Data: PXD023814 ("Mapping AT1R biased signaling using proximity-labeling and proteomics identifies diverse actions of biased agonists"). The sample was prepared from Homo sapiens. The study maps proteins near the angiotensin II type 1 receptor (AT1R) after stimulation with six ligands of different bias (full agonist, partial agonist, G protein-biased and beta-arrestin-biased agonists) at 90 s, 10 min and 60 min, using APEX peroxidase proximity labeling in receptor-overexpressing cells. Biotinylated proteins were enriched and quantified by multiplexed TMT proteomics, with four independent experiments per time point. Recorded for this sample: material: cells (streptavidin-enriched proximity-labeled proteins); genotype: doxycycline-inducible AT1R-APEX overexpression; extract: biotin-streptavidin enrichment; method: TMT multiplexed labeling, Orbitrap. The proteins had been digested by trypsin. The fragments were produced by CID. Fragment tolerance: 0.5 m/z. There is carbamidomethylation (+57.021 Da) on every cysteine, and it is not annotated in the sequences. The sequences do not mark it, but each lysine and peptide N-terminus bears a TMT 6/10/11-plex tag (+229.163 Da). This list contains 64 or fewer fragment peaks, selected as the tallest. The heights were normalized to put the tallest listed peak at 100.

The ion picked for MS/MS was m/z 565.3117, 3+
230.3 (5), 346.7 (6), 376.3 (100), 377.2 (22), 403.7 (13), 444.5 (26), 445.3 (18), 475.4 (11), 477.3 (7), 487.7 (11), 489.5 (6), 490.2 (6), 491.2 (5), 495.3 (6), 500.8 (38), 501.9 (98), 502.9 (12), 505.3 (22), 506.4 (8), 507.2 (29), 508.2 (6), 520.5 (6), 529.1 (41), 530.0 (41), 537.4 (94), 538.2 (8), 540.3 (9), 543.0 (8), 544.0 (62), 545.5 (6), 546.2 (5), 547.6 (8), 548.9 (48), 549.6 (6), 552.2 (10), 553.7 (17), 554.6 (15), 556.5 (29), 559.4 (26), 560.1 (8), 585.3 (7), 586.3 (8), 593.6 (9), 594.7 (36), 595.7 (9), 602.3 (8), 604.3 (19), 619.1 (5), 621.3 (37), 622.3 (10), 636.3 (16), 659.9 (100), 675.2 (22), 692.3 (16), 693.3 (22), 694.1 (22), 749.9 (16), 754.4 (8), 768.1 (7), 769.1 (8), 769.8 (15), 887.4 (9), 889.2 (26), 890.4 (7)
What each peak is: 376.3 y1 +K, 507.2 y2 +M, 621.3 y3 +N, 692.3 y4 +A, 346.7 y4^2, 403.7 y5^2 +I, 501.9 b7^2, 537.4 b8^2 +A, 594.7 b9^2 +N, 659.9 b10^2 +M, 490.2 y2-NH3, 604.3 y3-NH3, 585.3 b9-H2O^2, 559.4 precursor-H2O^3, 377.2 y1+i, 508.2 y2+i, 622.3 y3+i
Best hit: NSLSEEIANMK
How sure: 99%
PTMs: only the fixed ones
Elemental formula: C66[13C]8H126N16[15N]2O24S
Species: Homo sapiens
Precursor neutral mass: 1692.913 Da